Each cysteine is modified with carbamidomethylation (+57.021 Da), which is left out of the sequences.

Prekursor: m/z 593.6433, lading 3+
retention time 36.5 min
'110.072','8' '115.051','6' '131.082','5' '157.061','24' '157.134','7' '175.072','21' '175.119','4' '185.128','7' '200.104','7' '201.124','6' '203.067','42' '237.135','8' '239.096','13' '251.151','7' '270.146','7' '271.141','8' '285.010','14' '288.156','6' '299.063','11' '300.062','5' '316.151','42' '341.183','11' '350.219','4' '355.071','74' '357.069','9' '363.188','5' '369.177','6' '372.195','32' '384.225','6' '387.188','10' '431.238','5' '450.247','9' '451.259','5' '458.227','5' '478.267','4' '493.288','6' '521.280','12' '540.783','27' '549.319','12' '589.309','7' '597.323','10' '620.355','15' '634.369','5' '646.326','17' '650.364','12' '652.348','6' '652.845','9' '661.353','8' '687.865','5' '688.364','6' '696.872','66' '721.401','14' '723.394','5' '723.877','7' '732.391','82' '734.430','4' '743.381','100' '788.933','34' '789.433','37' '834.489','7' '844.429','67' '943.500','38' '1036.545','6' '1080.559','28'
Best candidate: SDLAAQLHVTPGSAQQR
Estimated confidence: 99%
Runners-up: n/a
Molecular formula: C74H123N25O26
Backbone bonds with an ion: 13 of 16
From protein: Bcl-2-like protein 2 (BCL2L2, Q92843)
Protein positions: 62-78
Observed mass: 1777.908 Da
Explained peaks:
'110.072','8'[imm. H] '115.051','6'[unknown] '131.082','5'[unknown] '157.061','24'[unknown] '157.134','7'[int. LA-CO] '175.072','21'[a2] '175.119','4'[y1] '185.128','7'[int. LA] '200.104','7'[int. AQ] '201.124','6'[int. VT] '203.067','42'[b2] '237.135','8'[int. HV] '239.096','13'[unknown] '251.151','7'[int. LH] '270.146','7'[unknown] '271.141','8'[int. AAQ] '285.010','14'[unknown] '288.156','6'[a3] '299.063','11'[unknown] '300.062','5'[unknown] '316.151','42'[b3] '341.183','11'[unknown] '350.219','4'[int. LHV] '355.071','74'[unknown] '357.069','9'[unknown] '363.188','5'[y7-H2O++] '369.177','6'[b4-H2O] '372.195','32'[y7++] '384.225','6'[int. LAAQ] '387.188','10'[b4] '431.238','5'[y3] '450.247','9'[int. AQLH] '451.259','5'[unknown] '458.227','5'[b5] '478.267','4'[unknown] '493.288','6'[unknown] '521.280','12'[unknown] '540.783','27'[y10++] '549.319','12'[unknown] '589.309','7'[y5] '597.323','10'[y11++] '620.355','15'[unknown] '634.369','5'[unknown] '646.326','17'[y6] '650.364','12'[unknown] '652.348','6'[y12-H2O++] '652.845','9'[y12-NH3++] '661.353','8'[y12++] '687.865','5'[y13-H2O++] '688.364','6'[y13-NH3++] '696.872','66'[y13++] '721.401','14'[unknown] '723.394','5'[unknown] '723.877','7'[y14-NH3++] '732.391','82'[y14++] '734.430','4'[unknown] '743.381','100'[y7] '788.933','34'[y15++] '789.433','37'[y15++ isotope] '834.489','7'[unknown] '844.429','67'[y8] '943.500','38'[y9] '1036.545','6'[b10] '1080.559','28'[y10]

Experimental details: Sample organism: Homo sapiens. The method of fragmentation was HCD.